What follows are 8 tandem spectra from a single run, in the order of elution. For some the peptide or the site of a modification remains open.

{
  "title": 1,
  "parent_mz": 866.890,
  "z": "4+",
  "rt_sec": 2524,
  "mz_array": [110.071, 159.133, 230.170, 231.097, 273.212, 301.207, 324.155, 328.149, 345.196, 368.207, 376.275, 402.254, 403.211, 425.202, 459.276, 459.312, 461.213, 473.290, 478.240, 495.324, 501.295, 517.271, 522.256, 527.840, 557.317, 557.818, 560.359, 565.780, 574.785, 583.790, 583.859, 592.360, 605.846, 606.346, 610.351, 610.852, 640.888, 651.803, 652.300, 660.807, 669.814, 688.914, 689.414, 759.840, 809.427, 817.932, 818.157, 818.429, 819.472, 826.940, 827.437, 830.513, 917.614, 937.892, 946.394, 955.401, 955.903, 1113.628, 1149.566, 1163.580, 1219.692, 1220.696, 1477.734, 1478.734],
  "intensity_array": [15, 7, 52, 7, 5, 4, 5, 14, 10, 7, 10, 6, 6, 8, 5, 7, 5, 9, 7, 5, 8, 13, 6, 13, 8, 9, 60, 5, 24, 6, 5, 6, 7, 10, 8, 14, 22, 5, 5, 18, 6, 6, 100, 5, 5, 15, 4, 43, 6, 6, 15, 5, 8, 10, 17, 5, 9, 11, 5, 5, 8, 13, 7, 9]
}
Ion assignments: {"y(1)": 376.275, "y(3)": 560.359, "y(4)": 917.614, "y(4)++": 459.312, "y(5)++": 527.840, "y(6)++": 592.360, "y(7)++": 640.888, "y(8)++": 689.414, "b(1)": 345.196, "b(2)": 501.295, "b(4)++": 368.207, "b(8)-H3PO4++": 517.271, "b(9)-H3PO4++": 574.785, "b(11)-H3PO4++": 660.807, "int PPE": 324.155, "int PPEH": 461.213, "int HK[TMT6plex]": 495.324, "imm. H": 110.071, "intact tag": 230.170}
Rank 1: [TMT6plex]-DRPHASGT[Phospho]DGDES[Phospho]EEDPPEHK[TMT6plex]PSK[TMT6plex]
Match confidence: 50%
Next best: [TMT6plex]-DRPHAS[Phospho]GTDGDES[Phospho]EEDPPEHK[TMT6plex]PSK[TMT6plex] [40%]
Too few site-determining ions to place the modification firmly.
Observed mass: 3463.531 Da

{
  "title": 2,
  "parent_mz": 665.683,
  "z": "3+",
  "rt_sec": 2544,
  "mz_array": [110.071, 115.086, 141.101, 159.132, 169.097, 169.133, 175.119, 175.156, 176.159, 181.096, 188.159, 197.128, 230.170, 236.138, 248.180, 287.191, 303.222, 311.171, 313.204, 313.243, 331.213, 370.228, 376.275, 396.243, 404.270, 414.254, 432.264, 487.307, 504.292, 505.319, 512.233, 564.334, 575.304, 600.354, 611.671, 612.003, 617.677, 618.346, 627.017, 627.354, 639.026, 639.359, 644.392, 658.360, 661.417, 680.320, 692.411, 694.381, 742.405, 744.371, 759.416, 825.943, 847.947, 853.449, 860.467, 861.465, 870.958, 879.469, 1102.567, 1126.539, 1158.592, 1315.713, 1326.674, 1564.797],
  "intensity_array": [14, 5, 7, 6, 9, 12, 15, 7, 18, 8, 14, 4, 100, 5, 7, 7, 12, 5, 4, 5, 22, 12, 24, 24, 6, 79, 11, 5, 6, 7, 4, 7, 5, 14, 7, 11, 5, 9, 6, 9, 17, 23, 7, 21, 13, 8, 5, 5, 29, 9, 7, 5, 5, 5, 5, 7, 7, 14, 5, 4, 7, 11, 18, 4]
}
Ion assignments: {"y(1)": 376.275, "y(2)": 505.319, "y(3)": 661.417, "y(9)": 1315.713, "y(9)++": 658.360, "y(11)++": 742.405, "b(1)": 331.213, "b(2)": 512.233, "b(4)": 680.320, "y(2)-H2O": 487.307, "y(3)-NH3": 644.392, "y(4)-NH3": 759.416, "y(5)-NH3": 860.467, "y(7)-NH3": 1102.567, "b(2)-H3PO4": 414.254, "a(1)": 303.222, "int PVN": 311.171, "intact tag": 230.170}
Rank 1: [TMT6plex]-TT[Phospho]PAPVNQTDREK[TMT6plex]
Match confidence: 85%
Next best: [TMT6plex]-T[Phospho]TPAPVNQTDREK[TMT6plex] [10%]
Too few site-determining ions to place the modification firmly.
Observed mass: 1994.027 Da

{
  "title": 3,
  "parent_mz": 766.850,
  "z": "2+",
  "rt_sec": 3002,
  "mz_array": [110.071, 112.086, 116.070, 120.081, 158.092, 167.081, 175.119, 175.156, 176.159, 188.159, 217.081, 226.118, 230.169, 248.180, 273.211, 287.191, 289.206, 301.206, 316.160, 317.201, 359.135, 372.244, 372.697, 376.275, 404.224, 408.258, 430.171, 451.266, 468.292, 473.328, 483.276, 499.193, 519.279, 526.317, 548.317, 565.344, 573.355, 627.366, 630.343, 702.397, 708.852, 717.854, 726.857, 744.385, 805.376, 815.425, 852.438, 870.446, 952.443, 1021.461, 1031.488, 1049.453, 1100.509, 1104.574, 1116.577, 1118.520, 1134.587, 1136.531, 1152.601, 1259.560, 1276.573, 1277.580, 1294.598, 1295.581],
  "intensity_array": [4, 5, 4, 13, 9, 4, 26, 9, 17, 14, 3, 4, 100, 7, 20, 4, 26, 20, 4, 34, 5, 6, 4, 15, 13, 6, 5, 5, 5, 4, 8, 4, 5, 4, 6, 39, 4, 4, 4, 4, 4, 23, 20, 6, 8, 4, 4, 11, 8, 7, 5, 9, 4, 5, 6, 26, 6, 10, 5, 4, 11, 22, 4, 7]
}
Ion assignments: {"y(1)": 175.119, "y(4)": 404.224, "y(9)": 805.376, "y(10)": 952.443, "b(1)": 317.201, "y(1)-NH3": 158.092, "y(3)-NH3": 316.160, "y(11)-H3PO4": 1021.461, "y(12)-H3PO4": 1118.520, "b(3)-H3PO4": 483.276, "b(4)-H3PO4": 630.343, "b(6)-H3PO4": 744.385, "b(7)-H3PO4": 815.425, "b(9)-H3PO4": 1031.488, "a(1)": 289.206, "parent-H3PO4++": 717.854, "imm. R-NH3": 112.086, "imm. F": 120.081, "intact tag": 230.169}
Rank 1: [TMT6plex]-SPS[Phospho]FGGASEASAR
Match confidence: 95%
Observed mass: 1531.685 Da

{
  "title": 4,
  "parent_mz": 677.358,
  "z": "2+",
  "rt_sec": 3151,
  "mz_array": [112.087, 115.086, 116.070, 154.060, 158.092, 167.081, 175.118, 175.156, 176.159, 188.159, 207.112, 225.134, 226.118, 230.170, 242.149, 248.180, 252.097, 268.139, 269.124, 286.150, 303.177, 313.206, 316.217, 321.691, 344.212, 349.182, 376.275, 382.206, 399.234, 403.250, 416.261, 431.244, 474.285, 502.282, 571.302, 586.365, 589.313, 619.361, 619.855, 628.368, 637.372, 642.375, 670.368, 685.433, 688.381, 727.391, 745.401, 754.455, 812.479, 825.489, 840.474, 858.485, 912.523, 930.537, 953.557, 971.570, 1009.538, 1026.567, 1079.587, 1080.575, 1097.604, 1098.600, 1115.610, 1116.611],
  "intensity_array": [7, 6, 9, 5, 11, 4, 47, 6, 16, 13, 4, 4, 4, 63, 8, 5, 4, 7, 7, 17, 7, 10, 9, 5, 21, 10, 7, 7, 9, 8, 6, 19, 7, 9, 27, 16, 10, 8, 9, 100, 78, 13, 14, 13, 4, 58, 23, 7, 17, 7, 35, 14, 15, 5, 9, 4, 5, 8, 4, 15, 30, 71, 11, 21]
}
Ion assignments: {"y(1)": 175.118, "y(2)": 303.177, "y(3)": 416.261, "y(5)": 586.365, "y(6)": 685.433, "b(1)": 344.212, "b(2)": 431.244, "b(3)": 502.282, "y(1)-NH3": 158.092, "y(2)-NH3": 286.150, "y(3)-NH3": 399.234, "y(7)-H3PO4": 754.455, "y(8)-H3PO4": 825.489, "y(9)-H3PO4": 912.523, "b(4)-H3PO4": 571.302, "b(5)-H3PO4": 670.368, "b(6)-H3PO4": 727.391, "b(7)-H3PO4": 840.474, "b(8)-H3PO4": 953.557, "a(1)": 316.217, "a(2)": 403.250, "a(3)": 474.285, "parent-H3PO4++": 628.368, "int IQ": 242.149, "imm. R-NH3": 112.087, "intact tag": 230.170}
Rank 1: [TMT6plex]-NSAS[Phospho]VGIIQR
Match confidence: 99%
Observed mass: 1352.701 Da

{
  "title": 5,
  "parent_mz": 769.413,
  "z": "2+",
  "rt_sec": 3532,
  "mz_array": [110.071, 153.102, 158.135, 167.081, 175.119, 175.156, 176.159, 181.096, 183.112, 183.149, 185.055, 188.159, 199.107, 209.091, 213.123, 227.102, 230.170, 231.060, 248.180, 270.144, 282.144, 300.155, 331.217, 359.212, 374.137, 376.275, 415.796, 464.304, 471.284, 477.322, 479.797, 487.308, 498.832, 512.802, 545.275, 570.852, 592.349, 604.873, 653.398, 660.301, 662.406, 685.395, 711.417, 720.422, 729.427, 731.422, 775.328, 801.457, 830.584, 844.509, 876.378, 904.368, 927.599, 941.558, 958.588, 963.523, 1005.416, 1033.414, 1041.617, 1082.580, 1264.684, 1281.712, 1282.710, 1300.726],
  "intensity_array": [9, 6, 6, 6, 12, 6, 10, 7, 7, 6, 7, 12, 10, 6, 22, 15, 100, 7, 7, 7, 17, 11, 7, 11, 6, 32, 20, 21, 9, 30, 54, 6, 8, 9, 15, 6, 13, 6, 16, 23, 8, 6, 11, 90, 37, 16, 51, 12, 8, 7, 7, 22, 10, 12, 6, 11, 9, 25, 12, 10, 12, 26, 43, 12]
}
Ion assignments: {"y(1)": 376.275, "y(2)": 477.322, "y(3)": 592.349, "y(6)": 958.588, "y(6)++": 479.797, "b(2)": 213.123, "b(3)": 300.155, "y(4)-NH3": 731.422, "y(5)-NH3": 844.509, "y(6)-NH3": 941.558, "y(6)-NH3++": 471.284, "y(7)-H3PO4": 1041.617, "y(8)-H3PO4++": 570.852, "b(3)-H2O": 282.144, "b(9)-H3PO4": 963.523, "parent-H3PO4++": 720.422, "intact tag": 230.170}
Rank 1: [Acetyl]-AVSVT[Phospho]PIRDTK[TMT6plex]
Match confidence: 99%
Observed mass: 1536.811 Da

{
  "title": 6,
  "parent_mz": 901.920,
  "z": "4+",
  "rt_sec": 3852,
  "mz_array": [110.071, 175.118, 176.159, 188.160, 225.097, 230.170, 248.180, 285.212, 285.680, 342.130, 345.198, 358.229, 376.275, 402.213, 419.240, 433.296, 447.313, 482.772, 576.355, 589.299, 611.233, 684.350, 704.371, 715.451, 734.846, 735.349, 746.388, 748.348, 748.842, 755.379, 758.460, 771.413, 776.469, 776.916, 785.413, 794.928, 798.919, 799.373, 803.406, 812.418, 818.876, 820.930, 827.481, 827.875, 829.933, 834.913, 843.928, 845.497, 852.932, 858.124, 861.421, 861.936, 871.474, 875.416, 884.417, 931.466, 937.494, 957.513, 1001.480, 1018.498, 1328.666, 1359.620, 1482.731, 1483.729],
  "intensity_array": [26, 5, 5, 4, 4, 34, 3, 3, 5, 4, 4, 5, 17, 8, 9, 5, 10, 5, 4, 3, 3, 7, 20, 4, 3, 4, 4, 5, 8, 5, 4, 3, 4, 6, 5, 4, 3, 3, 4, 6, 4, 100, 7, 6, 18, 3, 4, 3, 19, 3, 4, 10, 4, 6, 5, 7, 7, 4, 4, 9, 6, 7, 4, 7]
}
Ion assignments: {"y(1)": 376.275, "y(2)": 447.313, "y(3)": 576.355, "y(5)": 776.469, "b(1)": 358.229, "b(5)": 746.388, "b(6)": 803.406, "b(7)": 931.466, "b(8)": 1018.498, "b(11)": 1359.620, "b(12)++": 748.842, "b(14)++": 827.875, "b(15)++": 884.417, "y(5)-H2O": 758.460, "y(6)-H3PO4": 845.497, "y(13)-H3PO4++": 834.913, "b(8)-NH3": 1001.480, "b(14)-H2O++": 818.876, "b(15)-H2O++": 875.416, "int PED": 342.130, "imm. H": 110.071, "intact tag": 230.170}
Rank 1: [TMT6plex]-QEASTGQSPEDHASLAPPLS[Phospho]PDHS[Phospho]SLEAK[TMT6plex]
Match confidence: 35%
Next best: [TMT6plex]-QEASTGQSPEDHASLAPPLS[Phospho]PDHSS[Phospho]LEAK[TMT6plex] [20%]; [TMT6plex]-QEASTGQSPEDHAS[Phospho]LAPPLS[Phospho]PDHSSLEAK[TMT6plex] [15%]; [TMT6plex]-QEASTGQSPEDHAS[Phospho]LAPPLSPDHS[Phospho]SLEAK[TMT6plex] [15%]
Too few site-determining ions to place the modification firmly.
Observed mass: 3603.651 Da

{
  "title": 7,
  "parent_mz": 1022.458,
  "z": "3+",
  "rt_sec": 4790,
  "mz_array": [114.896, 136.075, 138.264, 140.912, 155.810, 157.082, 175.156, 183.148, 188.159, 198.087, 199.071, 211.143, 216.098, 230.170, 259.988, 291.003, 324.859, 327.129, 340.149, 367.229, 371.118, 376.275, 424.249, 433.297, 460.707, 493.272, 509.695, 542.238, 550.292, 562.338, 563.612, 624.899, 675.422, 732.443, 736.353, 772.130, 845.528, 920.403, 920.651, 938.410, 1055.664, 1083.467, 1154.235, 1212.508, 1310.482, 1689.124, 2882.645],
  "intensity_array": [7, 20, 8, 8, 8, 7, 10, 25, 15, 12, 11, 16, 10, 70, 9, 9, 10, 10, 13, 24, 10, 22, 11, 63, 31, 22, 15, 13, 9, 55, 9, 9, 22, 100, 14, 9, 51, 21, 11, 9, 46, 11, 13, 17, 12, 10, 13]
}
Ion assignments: {"y(1)": 376.275, "y(2)": 433.297, "y(3)": 562.338, "y(4)": 675.422, "y(5)": 732.443, "y(6)": 845.528, "y(8)": 1055.664, "b(1)": 367.229, "b(2)": 424.249, "b(3)-H3PO4": 493.272, "b(4)-H3PO4": 550.292, "b(6)-H3PO4": 736.353, "b(8)-H3PO4++": 509.695, "b(10)-H3PO4": 1310.482, "int PL-CO": 183.148, "int NT-H2O": 198.087, "int PL": 211.143, "int NT": 216.098, "imm. Y": 136.075, "intact tag": 230.170}
Rank 1: [TMT6plex]-HGS[Phospho]GADS[Phospho]DYENTQSGDPLLGLEGK[TMT6plex]
Match confidence: 55%
Next best: [TMT6plex]-HGS[Phospho]GADSDY[Phospho]ENTQSGDPLLGLEGK[TMT6plex] [20%]; [TMT6plex]-HGS[Phospho]GADSDYENTQS[Phospho]GDPLLGLEGK[TMT6plex] [5%]; [TMT6plex]-HGSGADS[Phospho]DY[Phospho]ENTQSGDPLLGLEGK[TMT6plex] [5%]
Too few site-determining ions to place the modification firmly.
Observed mass: 3064.352 Da

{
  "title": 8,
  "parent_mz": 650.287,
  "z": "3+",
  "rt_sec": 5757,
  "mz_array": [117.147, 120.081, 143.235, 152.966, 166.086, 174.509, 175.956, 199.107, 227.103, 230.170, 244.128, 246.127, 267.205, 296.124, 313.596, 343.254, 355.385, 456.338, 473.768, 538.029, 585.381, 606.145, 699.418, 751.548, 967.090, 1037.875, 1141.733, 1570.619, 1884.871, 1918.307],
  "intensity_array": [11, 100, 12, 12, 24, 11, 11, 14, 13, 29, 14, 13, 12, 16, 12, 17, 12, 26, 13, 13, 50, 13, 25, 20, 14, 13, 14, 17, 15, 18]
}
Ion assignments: {"y(1)": 166.086, "b(1)": 343.254, "b(2)": 456.338, "b(3)": 585.381, "b(4)": 699.418, "int PE-CO": 199.107, "int PE": 227.103, "imm. F": 120.081, "intact tag": 230.170}
Rank 1: [TMT6plex]-ILENSEDSS[Phospho]PEC[Carbamidomethyl]LF
Match confidence: 60%
Next best: [TMT6plex]-ILENSEDS[Phospho]SPEC[Carbamidomethyl]LF [15%]; [TMT6plex]-ILENS[Phospho]EDSSPEC[Carbamidomethyl]LF [15%]
Too few site-determining ions to place the modification firmly.
Observed mass: 1947.839 Da

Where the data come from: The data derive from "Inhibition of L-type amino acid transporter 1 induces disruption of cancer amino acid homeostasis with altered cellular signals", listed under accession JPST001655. The sample is from Homo sapiens. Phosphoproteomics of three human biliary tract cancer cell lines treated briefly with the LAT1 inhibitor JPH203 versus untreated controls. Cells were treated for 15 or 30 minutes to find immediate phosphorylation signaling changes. Sample details: material: biliary tract cancer cells; strain: KKU-055; time: 30 min; extract: Fe(III)-IMAC phosphopeptide enrichment. The proteins were cleaved with trypsin. Measurements were performed with Q Exactive as the instrument.